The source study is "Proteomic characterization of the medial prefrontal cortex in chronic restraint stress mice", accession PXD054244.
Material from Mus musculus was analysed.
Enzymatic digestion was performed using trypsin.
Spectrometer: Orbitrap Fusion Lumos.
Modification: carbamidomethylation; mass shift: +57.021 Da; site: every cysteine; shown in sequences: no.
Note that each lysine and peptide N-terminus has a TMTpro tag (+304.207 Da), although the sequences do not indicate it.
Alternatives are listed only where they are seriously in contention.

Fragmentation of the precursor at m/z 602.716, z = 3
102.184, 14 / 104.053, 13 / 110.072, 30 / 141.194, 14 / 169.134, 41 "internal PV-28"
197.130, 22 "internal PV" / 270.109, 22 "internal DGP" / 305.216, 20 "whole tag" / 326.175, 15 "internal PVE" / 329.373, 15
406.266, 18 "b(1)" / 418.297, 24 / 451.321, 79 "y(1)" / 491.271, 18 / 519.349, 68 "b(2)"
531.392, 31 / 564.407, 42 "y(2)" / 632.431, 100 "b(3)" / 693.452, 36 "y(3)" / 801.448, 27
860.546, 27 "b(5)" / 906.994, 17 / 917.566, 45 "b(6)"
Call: TLLIDGPVELK - 0.99
Mods: only the fixed ones | Matched intensity: 73% | From protein: Rho GTPase-activating protein 20 (Arhgap20, Q6IFT4) | Organism: Mus musculus | Measured neutral mass: 1805.126 Da